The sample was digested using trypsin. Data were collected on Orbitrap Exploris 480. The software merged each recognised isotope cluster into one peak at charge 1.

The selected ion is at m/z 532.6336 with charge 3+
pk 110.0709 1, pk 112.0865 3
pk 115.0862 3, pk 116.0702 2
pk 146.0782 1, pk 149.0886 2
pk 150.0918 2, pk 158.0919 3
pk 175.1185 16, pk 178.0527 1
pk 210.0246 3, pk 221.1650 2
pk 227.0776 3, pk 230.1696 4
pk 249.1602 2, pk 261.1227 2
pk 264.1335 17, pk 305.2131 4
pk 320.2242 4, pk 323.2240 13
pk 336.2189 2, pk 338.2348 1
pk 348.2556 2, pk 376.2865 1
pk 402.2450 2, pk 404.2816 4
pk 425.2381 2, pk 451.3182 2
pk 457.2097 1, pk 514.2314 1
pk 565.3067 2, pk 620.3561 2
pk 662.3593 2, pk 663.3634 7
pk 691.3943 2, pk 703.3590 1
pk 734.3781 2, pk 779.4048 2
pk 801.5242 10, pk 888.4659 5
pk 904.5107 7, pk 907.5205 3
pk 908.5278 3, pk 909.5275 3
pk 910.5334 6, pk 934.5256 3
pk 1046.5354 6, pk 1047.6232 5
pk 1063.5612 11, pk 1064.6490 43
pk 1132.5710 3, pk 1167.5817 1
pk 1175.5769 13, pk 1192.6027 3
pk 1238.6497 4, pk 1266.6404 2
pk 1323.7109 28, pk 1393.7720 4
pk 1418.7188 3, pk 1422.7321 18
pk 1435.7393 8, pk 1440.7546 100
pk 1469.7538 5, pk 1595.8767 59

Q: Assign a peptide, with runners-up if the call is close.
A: (tmtpro)-VESASRPYAGVR
Confidence: 99%

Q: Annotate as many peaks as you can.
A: y(1) = 175.1185, y(4) = 402.2450, y(5) = 565.3067, y(6) = 662.3593, y(10) = 1063.5612, y(11) = 1192.6027, b(1) = 404.2816, b(3) = 620.3561, b(4) = 691.3943, b(6) = 934.5256, y(1)-NH3 = 158.0919, y(8)-NH3 = 888.4659, y(10)-NH3 = 1046.5354, y(11)-NH3 = 1175.5769, a(1) = 376.2865, parent = 1595.8767, Imm-R-NH3 = 112.0865, cleaved tag = 305.2131

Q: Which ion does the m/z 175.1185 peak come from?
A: The ion y(1) accounts for m/z 175.1185: the last residue (R), charge 1+.

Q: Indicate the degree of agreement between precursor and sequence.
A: The error is +2.4 ppm relative to the theoretical m/z of 532.6323.

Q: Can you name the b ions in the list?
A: b1, b3, b4 and b6.

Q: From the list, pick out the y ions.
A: y1, y4, y5, y6, y10 and y11.